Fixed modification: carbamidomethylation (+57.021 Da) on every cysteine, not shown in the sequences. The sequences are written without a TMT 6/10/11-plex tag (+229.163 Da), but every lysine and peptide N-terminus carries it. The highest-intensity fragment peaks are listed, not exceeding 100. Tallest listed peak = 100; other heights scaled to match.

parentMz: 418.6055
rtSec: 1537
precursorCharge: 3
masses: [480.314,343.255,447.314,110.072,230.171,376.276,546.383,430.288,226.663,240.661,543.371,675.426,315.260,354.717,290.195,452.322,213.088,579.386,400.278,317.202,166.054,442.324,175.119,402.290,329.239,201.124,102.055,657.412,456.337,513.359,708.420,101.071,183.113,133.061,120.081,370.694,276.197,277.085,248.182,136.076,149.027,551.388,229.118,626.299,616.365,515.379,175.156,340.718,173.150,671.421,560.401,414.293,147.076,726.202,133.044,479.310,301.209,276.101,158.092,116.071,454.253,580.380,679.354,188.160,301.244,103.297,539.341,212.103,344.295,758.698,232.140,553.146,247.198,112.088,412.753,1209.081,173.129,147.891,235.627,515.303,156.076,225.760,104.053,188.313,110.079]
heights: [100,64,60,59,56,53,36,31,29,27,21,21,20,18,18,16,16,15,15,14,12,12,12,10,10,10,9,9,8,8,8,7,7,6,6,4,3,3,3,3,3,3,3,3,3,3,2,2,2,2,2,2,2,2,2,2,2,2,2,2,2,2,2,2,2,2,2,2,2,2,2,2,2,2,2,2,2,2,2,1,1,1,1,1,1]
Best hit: LHVEVAK
Match confidence: near certain, 99%
PTMs: only the fixed ones
Error: +3.0 ppm
Explained intensity: 68%
Taxon: Homo sapiens
Precursor neutral mass: 1252.795 Da
Residues the ladder does not order: none
Fragment matches:
| m/z | ion |
|---|---|
| 102.055 | imm(E) |
| 110.072 | imm(H) |
| 201.124 | VE-CO internal |
| 229.118 | VE internal |
| 230.171 | intact tag |
| 240.661 | b2^2 |
| 290.195 | b3^2 |
| 315.260 | a1 |
| 343.255 | b1 |
| 354.717 | b4^2 |
| 376.276 | y1 |
| 430.288 | y2-NH3 |
| 447.314 | y2 |
| 452.322 | a2 |
| 480.314 | b2 |
| 546.383 | y3 |
| 551.388 | a3 |
| 579.386 | b3 |
| 657.412 | y4-H2O |
| 675.426 | y4 |
| 708.420 | b4 |

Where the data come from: Taxon: Homo sapiens. Experimental condition: run type: fraction series; material: synovial tissue; mixed groups: rheumatoid arthritis pools and osteoarthritis pools; extract: high pH reversed-phase peptide fraction. Enzymatic digestion was performed using trypsin. Fragment spectra were generated by HCD and measured on Q Exactive.